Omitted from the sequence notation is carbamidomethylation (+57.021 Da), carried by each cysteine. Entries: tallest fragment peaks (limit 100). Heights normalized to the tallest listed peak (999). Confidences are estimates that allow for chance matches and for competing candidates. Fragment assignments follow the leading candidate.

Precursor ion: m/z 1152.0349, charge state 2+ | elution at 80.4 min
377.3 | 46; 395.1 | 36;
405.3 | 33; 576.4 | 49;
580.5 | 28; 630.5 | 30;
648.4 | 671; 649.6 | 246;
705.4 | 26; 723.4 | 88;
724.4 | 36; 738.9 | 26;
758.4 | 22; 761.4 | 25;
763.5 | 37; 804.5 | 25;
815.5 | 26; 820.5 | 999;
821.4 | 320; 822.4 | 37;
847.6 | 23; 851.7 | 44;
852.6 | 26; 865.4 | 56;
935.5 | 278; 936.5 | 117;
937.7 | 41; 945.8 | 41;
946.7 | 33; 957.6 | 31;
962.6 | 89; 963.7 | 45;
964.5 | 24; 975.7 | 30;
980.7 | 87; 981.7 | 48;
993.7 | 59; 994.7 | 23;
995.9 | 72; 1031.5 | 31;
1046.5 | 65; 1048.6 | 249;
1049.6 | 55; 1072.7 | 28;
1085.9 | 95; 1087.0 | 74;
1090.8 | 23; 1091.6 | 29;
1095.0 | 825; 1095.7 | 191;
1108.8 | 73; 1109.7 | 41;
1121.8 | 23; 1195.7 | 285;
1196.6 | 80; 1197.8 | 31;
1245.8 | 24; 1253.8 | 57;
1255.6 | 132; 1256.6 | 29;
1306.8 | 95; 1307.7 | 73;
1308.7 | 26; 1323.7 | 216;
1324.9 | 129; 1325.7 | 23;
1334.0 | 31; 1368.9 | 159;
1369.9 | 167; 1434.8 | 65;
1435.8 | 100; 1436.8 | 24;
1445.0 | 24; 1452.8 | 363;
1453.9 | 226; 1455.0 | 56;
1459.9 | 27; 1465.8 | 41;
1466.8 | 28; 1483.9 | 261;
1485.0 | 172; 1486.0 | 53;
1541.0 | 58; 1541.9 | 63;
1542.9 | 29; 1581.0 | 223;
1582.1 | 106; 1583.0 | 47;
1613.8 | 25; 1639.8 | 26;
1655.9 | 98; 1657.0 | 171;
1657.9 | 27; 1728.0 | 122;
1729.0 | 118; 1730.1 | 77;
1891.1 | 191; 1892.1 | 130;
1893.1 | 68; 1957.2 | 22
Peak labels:
405.3	y(3)
648.4	y(5)
763.5	y(6)
820.5	y(7)
935.5	y(8)
1048.6	y(9)
1195.7	y(10)
1323.7	y(11)
1452.8	y(12)
1581.0	y(13)
1728.0	y(14)
1891.1	y(15)
576.4	b(5)
723.4	b(6)
851.7	b(7)
980.7	b(8)
1108.8	b(9)
1368.9	b(11)
1483.9	b(12)
1541.0	b(13)
1655.9	b(14)
630.5	y(5)-H2O
1031.5	y(9)-NH3
1306.8	y(11)-NH3
1434.8	y(12)-H2O
705.4	b(6)-H2O
962.6	b(8)-H2O
1090.8	b(9)-H2O
1091.6	b(9)-NH3
1465.8	b(12)-H2O
649.6	y(5) 13C
724.4	b(6) 13C
821.4	y(7) 13C
852.6	b(7) 13C
936.5	y(8) 13C
981.7	b(8) 13C
1049.6	y(9) 13C
1109.7	b(9) 13C
1196.6	y(10) 13C
1307.7	y(11)-NH3 13C
1369.9	b(11) 13C
1453.9	y(12) 13C
1485.0	b(12) 13C
1541.9	b(13) 13C
1582.1	y(13) 13C
1729.0	y(14) 13C
1892.1	y(15) 13C
Best candidate: DPTVYFKEQFLDGDGWTER
Assignment confidence: 99%
Next best: nothing close
Precursor mass error: +0.4 ppm
Matched intensity: 68%
Bonds covered: 12 of 18
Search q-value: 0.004

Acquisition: Sample species: Ovis aries. Sample conditions: strain: Ile-de-France; material: granulosa cells from preovulatory follicles; fraction: gel band 2. Digestion: trypsin. MS/MS acquired on LTQ Orbitrap Velos. Low-resolution MS/MS; allow 0.5 m/z on fragment masses.